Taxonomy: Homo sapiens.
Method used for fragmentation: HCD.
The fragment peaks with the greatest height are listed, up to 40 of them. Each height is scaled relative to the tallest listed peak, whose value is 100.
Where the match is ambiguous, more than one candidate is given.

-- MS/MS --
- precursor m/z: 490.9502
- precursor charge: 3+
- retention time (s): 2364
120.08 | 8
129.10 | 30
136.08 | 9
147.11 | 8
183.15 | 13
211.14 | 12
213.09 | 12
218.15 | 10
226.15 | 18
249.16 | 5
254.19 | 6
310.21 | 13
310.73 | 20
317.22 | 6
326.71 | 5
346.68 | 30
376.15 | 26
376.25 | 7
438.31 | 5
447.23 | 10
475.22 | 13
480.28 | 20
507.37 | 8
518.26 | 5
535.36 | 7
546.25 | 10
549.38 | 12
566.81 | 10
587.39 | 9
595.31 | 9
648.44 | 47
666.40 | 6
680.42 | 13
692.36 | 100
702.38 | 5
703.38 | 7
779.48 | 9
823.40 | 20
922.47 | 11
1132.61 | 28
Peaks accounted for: y1 at 147.11; y2 at 218.15; y3 at 317.22; y4 at 480.28; y5 at 595.31; y6 at 692.36; y6++ at 346.68; y7 at 823.40; y8 at 922.47; y10 at 1132.61; y10++ at 566.81; b2 at 211.14; b5 at 549.38; b6 at 648.44; b7 at 779.48; y1-H2O at 129.10; a2 at 183.15; internal PD at 213.09; internal PK at 226.15; internal PIV at 310.21; internal PDY at 376.15; internal KPIV at 438.31; internal PDYV at 475.22; internal PKPIV at 535.36; internal PDYVA at 546.25; internal PKPIVM at 666.40; imm Y at 136.08
Match: IPKPIVMPDYVAK
Assignment confidence: 99%
Matched intensity: 82%; Bond coverage: 10 of 12; Species: Homo sapiens; Precursor neutral mass: 1469.829 Da; Order taken from the database: I1-P2, P4-I5